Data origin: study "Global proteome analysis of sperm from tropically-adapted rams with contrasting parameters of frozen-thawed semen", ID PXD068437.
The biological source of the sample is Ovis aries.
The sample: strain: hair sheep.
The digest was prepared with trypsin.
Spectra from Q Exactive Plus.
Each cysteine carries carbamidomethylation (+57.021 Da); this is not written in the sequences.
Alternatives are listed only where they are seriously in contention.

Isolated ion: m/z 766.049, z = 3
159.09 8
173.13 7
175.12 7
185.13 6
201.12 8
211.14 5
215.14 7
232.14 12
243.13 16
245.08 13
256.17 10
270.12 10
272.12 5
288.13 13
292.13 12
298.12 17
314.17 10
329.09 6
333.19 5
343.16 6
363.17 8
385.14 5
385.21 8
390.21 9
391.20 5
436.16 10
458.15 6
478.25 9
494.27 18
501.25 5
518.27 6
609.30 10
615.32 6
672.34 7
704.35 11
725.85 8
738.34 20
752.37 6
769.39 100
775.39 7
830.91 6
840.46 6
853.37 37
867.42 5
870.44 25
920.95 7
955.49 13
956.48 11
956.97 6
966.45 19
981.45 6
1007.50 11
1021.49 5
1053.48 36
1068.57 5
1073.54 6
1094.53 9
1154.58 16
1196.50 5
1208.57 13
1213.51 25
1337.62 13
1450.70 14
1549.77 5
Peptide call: AAIEAYQVLENSHTPGPANTGR - 99%
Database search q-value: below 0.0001
Neutral mass: 2295.125 Da
Fragment ions: 175.12 y1, 185.13 AI internal, 215.14 IE-CO internal, 232.14 y2, 243.13 IE internal, 256.17 b3, 292.13 YQ internal, 314.17 AIE internal, 333.19 y3, 363.17 AYQ internal, 385.21 b4, 391.20 YQV internal, 518.27 y5, 615.32 y6, 672.34 y7, 725.85 y14^2, 752.37 y8-NH3, 769.39 y8, 775.39 y15^2, 830.91 y16-NH3^2, 870.44 y9, 920.95 y17^2, 1007.50 y10, 1094.53 y11, 1208.57 y12, 1337.62 y13, 1450.70 y14, 1549.77 y15
Likely interfering peptide: EWCSLDEDYVGR (2+), giving 494.27 y4, 609.30 y5, 738.34 y6, 853.37 y7, 966.45 y8, 1053.48 y9, 1213.51 y10